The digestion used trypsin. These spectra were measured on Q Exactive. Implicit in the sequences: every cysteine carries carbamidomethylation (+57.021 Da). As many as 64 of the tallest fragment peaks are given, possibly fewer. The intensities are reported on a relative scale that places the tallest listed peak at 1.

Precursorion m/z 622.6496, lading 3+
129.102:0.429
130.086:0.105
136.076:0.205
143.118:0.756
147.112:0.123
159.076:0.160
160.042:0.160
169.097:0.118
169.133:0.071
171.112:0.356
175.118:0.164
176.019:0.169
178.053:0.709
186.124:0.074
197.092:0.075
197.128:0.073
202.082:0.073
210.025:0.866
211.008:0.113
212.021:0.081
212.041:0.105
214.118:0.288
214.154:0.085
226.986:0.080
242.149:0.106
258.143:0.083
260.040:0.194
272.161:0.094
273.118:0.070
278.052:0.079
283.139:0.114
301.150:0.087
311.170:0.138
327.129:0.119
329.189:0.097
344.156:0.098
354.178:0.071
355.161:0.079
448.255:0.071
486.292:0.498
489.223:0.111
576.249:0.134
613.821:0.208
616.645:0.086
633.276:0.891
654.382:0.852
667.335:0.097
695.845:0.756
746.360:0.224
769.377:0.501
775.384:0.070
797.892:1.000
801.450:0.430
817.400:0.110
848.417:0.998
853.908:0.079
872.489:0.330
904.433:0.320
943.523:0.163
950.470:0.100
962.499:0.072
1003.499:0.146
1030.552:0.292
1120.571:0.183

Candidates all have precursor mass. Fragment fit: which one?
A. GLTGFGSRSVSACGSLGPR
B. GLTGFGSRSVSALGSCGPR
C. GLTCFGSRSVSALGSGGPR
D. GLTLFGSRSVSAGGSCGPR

B, i.e. GLTGFGSRSVSALGSCGPR.

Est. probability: 99%
Peak labels: {"y1": 175.118, "y3": 329.189, "y4": 489.223, "y5": 576.249, "y6": 633.276, "y7": 746.360, "y8": 817.400, "y9": 904.433, "y10": 1003.499, "y13^2": 667.335, "y14^2": 695.845, "y17^2": 848.417, "b2": 171.112, "b3": 272.161, "b10": 962.499, "b12": 1120.571, "b16^2": 769.377, "b17^2": 797.892, "b4-H2O": 311.170, "a2": 143.118, "p-H2O^3": 616.645, "int. TG": 159.076, "int. ALG": 242.149, "int. VSA": 258.143}